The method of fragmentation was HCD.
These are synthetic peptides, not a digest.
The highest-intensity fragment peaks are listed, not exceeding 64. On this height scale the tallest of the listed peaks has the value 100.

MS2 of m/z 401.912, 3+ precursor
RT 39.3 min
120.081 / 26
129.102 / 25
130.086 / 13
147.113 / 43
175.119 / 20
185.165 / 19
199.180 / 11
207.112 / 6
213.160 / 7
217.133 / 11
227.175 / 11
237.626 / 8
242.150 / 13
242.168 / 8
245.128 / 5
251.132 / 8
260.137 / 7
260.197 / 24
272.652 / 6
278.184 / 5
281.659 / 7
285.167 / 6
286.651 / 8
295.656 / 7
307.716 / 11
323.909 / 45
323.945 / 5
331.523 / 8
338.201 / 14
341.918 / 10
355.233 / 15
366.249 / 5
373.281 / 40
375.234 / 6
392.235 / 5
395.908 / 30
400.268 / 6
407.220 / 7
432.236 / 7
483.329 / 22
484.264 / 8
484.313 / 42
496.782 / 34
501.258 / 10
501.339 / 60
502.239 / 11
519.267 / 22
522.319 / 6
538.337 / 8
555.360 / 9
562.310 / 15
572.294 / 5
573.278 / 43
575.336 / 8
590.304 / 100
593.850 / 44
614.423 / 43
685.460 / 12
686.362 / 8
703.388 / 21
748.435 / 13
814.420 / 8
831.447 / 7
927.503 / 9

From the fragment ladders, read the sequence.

The precursor at m/z 401.912, charge 3+, has a neutral mass of 1202.714 Da.

y ladder, read from the C-terminal end, beginning with water plus a proton (19.018):
y1 147.113: +128.095 = K
y2 260.197: +113.084 = L/I
y3 373.281: +113.084 = L/I
y4 501.339: +128.058 = Q
y5 614.423: +113.084 = L/I
y6 685.460: +71.037 = A
Difference between MH+ and the last y ion: 518.26 = a stretch of undetermined residues

Start at 1.007 (a proton) and follow the b series from the N-terminus:
b2 285.167: +284.160 = a gap that could be Q + R
b3 432.236: +147.069 = F
b4 519.267: +87.031 = S
b5 590.304: +71.037 = A
b6 703.388: +113.084 = L/I
b7 831.447: +128.059 = Q
Beyond the last b ion, up to the whole peptide (MH+, less water): 354.26 = a stretch of undetermined residues

Partial sequence: [284.160 Da]FSALQLLK. Read L as L or I.

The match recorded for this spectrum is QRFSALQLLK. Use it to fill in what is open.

QR weighs 284.160, for the gap of 284.160.
Whole peptide: calculated 1202.714 Da, measured 1202.714.

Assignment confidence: 0.99
What each peak is: immonium F 120.081; y_1-H2O 129.102; y_1-NH3 130.086; y_1 147.113; int LL-CO 199.180; int LL 227.175; int LQ 242.150; b_4-H2O++ 251.132; b_4++ 260.137; y_2 260.197; b_2 285.167; b_5-H2O++ 286.651; b_5++ 295.656; y_5++ 307.716; int LQL 355.233; y_3 373.281; prec-H2O+++ 395.908; b_7-H2O++ 407.220; b_3 432.236; y_4-H2O 483.329; y_4-NH3 484.313; b_4-H2O 501.258; y_4 501.339; b_4-NH3 502.239; b_4 519.267; y_9++ 538.337; a_5 562.310; b_5-H2O 572.294; b_5-NH3 573.278; b_5 590.304; y_5 614.423; y_6 685.460; b_6-NH3 686.362; b_6 703.388; b_7-NH3 814.420; b_7 831.447; b_8-NH3 927.503